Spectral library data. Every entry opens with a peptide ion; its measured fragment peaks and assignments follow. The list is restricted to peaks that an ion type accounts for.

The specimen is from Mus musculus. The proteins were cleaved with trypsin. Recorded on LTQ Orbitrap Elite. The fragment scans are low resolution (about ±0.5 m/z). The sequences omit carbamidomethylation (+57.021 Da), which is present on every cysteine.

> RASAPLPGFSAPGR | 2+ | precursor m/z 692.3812
312.25 [20%] <y3-17>
329.20 [10%] <y3>
386.31 [7%] <b4>
568.48 [10%] <a6>
579.55 [7%] <b6-17>
596.42 [33%] <b6>
597.40 [13%] <b6+i>
673.46 [22%] <y7-18>
683.76 [100%] <precursor-18^2>
750.67 [9%] <b8>
788.42 [26%] <y8>
789.54 [14%] <y8+i>
880.56 [26%] <b9-17>
897.68 [6%] <b9>
998.81 [20%] <y10>
999.80 [11%] <y10+i>
1027.71 [11%] <a11>
1055.71 [32%] <b11>
1056.89 [12%] <b11+i>
1069.75 [9%] <y11>
1138.86 [7%] <y12-18>
1156.79 [13%] <y12>
1227.76 [14%] <y13>
1228.92 [8%] <y13+i>
Confidence: 99%